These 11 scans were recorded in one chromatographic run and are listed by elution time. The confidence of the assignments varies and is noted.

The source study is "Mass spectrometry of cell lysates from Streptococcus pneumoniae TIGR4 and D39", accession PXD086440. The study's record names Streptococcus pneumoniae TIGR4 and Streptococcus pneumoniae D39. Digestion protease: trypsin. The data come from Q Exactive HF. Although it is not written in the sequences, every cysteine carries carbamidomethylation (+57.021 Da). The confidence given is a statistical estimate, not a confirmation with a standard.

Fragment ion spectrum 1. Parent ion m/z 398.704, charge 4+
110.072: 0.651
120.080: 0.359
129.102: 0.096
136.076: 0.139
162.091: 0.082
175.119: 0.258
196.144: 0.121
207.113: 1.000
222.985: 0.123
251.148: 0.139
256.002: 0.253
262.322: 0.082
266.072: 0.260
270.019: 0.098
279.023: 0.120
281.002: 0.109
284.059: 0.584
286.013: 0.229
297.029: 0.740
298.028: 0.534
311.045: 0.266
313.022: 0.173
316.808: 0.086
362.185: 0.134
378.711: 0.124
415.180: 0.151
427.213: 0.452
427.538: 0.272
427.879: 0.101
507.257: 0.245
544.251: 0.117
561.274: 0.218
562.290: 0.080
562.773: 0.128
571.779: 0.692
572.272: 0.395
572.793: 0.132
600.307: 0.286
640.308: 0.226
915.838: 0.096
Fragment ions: [(110.07, "imm. H"), (175.12, "y1"), (378.71, "y6^2+"), (427.21, "y10^3+"), (507.26, "y8^2+"), (561.27, "b5-18"), (562.77, "y9-18^2+"), (571.78, "y9^2+"), (600.31, "y5"), (640.31, "y10^2+")]
Candidates:
1. AQIHEQERPQAER - 0.99
PTMs: none
Theoretical neutral mass: 1590.7863 Da
Cleavages seen: 6 of 12
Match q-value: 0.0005
Protein match: Protein translocase subunit SecA (secA, Q04J70)
Precursor neutral mass: 1590.787 Da

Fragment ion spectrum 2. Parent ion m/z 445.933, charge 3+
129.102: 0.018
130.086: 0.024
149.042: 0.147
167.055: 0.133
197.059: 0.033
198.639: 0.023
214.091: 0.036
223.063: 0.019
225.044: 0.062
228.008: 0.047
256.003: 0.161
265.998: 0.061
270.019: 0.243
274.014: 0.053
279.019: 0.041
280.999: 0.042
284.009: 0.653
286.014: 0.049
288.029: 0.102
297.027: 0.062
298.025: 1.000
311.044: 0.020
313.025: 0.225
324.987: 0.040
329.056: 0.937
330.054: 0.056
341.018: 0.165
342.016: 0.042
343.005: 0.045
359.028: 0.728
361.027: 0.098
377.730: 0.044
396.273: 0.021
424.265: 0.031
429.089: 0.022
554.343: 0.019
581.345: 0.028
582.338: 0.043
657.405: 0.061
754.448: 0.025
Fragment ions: [(129.10, "y1-18"), (130.09, "y1-17"), (377.73, "y7^2+"), (396.27, "a4"), (424.27, "b4"), (582.34, "b6"), (657.41, "y6"), (754.45, "y7")]
Candidates:
1. GRPITGPGSRPLK - 0.90
PTMs: none
Theoretical neutral mass: 1334.7783 Da
Cleavages seen: 3 of 12
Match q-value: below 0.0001
Protein match: DNA-directed RNA polymerase subunit beta' (rpoC, Q04IK7)
Precursor neutral mass: 1334.777 Da

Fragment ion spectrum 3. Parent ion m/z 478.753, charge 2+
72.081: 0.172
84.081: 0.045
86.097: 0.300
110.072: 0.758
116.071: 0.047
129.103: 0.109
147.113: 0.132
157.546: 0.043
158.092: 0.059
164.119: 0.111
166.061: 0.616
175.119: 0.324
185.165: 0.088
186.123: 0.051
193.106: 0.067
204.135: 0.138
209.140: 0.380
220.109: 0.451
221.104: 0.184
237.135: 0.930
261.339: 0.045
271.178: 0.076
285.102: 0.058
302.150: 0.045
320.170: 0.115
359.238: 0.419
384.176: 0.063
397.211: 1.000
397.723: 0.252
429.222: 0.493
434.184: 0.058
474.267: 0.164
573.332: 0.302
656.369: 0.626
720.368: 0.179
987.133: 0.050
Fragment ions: [(72.08, "imm. V"), (86.10, "imm. L/I"), (110.07, "imm. H"), (158.09, "y1-17"), (175.12, "y1"), (209.14, "a2"), (237.14, "b2"), (271.18, "y2-17"), (285.10, "HM[+15.9949] internal"), (320.17, "b3-64"), (359.24, "y3"), (384.18, "b3"), (429.22, "y7^2+"), (474.27, "y4"), (573.33, "y5"), (656.37, "y6-64"), (720.37, "y6")]
Candidates:
1. VHM[+15.9949]VDAIR - 0.99
PTMs: oxidation on M3
Theoretical neutral mass: 955.4909 Da
Cleavages seen: 6 of 7
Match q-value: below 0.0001
Protein match: Lysine--tRNA ligase (lysS, Q04LI2)
Precursor neutral mass: 955.491 Da

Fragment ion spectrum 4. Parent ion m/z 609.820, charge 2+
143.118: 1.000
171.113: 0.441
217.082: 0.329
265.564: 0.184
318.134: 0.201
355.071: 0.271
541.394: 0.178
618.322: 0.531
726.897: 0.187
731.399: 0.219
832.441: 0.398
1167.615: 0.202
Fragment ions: [(143.12, "a2"), (171.11, "b2"), (217.08, "SE internal"), (618.32, "y5"), (731.40, "y6"), (832.44, "y7")]
Candidates:
1. AVSETLGEERK - 0.90
PTMs: none
Theoretical neutral mass: 1217.6252 Da
Cleavages seen: 4 of 10
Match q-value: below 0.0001
Protein match: Adenylosuccinate lyase (purB, A0A0H2ZQC4)
Precursor neutral mass: 1217.625 Da

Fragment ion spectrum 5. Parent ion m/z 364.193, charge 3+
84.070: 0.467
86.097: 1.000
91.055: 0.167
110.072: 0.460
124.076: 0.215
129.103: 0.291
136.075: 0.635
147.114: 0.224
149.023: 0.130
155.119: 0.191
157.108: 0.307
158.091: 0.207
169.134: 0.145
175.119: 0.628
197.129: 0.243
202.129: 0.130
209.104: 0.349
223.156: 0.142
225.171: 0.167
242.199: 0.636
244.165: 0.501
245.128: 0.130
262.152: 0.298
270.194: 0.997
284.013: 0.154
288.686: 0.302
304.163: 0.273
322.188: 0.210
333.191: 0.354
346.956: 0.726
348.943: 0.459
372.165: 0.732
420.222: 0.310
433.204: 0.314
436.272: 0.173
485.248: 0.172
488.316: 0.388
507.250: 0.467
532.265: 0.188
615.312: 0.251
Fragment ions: [(86.10, "imm. L/I"), (110.07, "imm. H"), (136.08, "imm. Y"), (157.11, "y1-18"), (158.09, "y1-17"), (175.12, "y1"), (245.13, "y2-17"), (262.15, "y2"), (322.19, "AHI internal"), (333.19, "y3"), (372.17, "b3"), (420.22, "y4"), (485.25, "b4"), (507.25, "y5")]
Candidates:
1. YAHIVSSASR - 0.99
PTMs: none
Theoretical neutral mass: 1089.5567 Da
Cleavages seen: 7 of 9
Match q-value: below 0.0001
Protein match: Dihydroxy-acid dehydratase (ilvD, Q04I44)
Precursor neutral mass: 1089.557 Da

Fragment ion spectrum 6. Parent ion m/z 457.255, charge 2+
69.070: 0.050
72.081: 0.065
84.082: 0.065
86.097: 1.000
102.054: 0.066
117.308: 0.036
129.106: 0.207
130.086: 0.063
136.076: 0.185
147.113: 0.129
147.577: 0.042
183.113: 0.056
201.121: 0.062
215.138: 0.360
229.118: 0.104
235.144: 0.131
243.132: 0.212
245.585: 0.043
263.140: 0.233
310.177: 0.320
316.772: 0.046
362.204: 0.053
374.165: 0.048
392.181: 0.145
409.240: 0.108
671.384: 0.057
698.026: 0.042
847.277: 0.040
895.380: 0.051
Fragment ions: [(72.08, "imm. V"), (84.08, "imm. K-17"), (86.10, "imm. L/I"), (102.05, "imm. E"), (130.09, "y1-17"), (136.08, "imm. Y"), (147.11, "y1"), (215.14, "a2"), (229.12, "EV internal"), (235.14, "VY-28 internal"), (243.13, "b2"), (263.14, "VY internal"), (310.18, "y2"), (392.18, "EVY internal"), (409.24, "y3"), (671.38, "y5")]
Candidates:
1. IEVYVYK - 0.95
PTMs: none
Theoretical neutral mass: 912.4957 Da
Cleavages seen: 4 of 6
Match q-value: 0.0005
Protein match: Transcription termination/antitermination protein NusA (nusA, A0A0H2ZL13)
Precursor neutral mass: 912.495 Da

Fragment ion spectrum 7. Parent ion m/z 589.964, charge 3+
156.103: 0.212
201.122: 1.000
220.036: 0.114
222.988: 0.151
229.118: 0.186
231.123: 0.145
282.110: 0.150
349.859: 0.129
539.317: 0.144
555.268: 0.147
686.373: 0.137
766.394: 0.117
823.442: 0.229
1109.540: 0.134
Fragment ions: [(201.12, "a2"), (229.12, "b2"), (686.37, "y6"), (823.44, "y7"), (1109.54, "y10")]
Candidates:
1. DIDTTISAQHFGHAVR - 0.90
PTMs: none
Theoretical neutral mass: 1766.8700 Da
Cleavages seen: 4 of 15
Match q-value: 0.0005
Protein match: Probable nitronate monooxygenase (fabK, A0A0H2ZNM6)
Precursor neutral mass: 1766.870 Da

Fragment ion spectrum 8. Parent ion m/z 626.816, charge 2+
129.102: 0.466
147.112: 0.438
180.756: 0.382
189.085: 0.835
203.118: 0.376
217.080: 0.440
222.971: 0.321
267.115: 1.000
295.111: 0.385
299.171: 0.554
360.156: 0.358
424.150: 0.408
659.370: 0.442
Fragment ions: [(129.10, "y1-18"), (147.11, "y1"), (267.12, "a2"), (295.11, "b2"), (299.17, "GLQ internal"), (360.16, "b3-64"), (424.15, "b3"), (659.37, "y6")]
Candidates:
1. M[+15.9949]FEAVGLQVDK - 0.90
PTMs: oxidation on M1
Theoretical neutral mass: 1251.6169 Da
Cleavages seen: 4 of 10
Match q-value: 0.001
Protein match: Pseudouridine synthase (rluB, A0A0H2ZM97)
Precursor neutral mass: 1251.617 Da

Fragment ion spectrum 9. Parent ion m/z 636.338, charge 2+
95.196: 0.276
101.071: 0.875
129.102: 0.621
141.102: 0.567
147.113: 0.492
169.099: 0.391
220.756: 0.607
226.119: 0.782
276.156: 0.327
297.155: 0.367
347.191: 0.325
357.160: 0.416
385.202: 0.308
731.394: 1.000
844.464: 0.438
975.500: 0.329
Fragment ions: [(101.07, "imm. Q"), (129.10, "y1-18"), (141.10, "a2"), (147.11, "y1"), (169.10, "b2"), (226.12, "PQ internal"), (276.16, "y2"), (297.16, "b3"), (347.19, "y3"), (357.16, "PQM internal"), (731.39, "y7"), (844.46, "y8"), (975.50, "y9")]
Candidates:
1. APQMIAAELAEK - 0.99
PTMs: none
Theoretical neutral mass: 1270.6591 Da
Cleavages seen: 7 of 11
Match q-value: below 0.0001
Protein match: Arginine--tRNA ligase (argS, Q04I94)
Precursor neutral mass: 1270.661 Da

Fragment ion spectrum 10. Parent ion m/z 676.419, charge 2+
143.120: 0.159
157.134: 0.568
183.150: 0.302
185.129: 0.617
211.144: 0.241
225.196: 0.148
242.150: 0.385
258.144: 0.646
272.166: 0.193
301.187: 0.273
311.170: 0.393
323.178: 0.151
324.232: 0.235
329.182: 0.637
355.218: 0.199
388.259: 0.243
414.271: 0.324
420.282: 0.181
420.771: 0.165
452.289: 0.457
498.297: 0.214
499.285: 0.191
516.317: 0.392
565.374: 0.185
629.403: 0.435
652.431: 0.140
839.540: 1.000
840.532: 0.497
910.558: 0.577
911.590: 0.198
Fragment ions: [(157.13, "a2"), (183.15, "PI-28 internal"), (185.13, "b2"), (211.14, "PI internal"), (242.15, "IQ internal"), (258.14, "y2-17"), (272.17, "b3"), (301.19, "a4"), (311.17, "b4-18"), (324.23, "PII internal"), (329.18, "b4"), (388.26, "y3"), (420.28, "y7^2+"), (452.29, "PIIQ internal"), (499.29, "y4-17"), (516.32, "y4"), (565.37, "PIIQL internal"), (629.40, "y5"), (839.54, "y7"), (910.56, "y8")]
Candidates:
1. LASGIAPIIQLQK - 0.50
2. LASGIAPIIQIQK - 0.50
Leucine and isoleucine cannot be told apart here.
Precursor neutral mass: 1350.823 Da

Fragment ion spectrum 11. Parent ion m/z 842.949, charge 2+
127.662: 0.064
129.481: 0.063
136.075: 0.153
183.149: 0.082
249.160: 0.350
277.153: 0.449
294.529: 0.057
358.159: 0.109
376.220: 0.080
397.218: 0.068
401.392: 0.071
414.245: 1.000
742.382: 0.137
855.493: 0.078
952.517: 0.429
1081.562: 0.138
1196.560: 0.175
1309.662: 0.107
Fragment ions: [(136.08, "imm. Y"), (249.16, "a2"), (277.15, "b2"), (358.16, "LDE internal"), (376.22, "b3"), (397.22, "y4-17"), (414.25, "y4"), (742.38, "y8"), (952.52, "y10"), (1081.56, "y11"), (1309.66, "y13")]
Candidates:
1. LYVLDEPIGGVDPAAR - 0.90
PTMs: none
Theoretical neutral mass: 1683.8832 Da
Cleavages seen: 6 of 15
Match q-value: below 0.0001
Protein match: ABC transporter, ATP-binding protein (SPD_1525, A0A0H2ZN68)
Precursor neutral mass: 1683.883 Da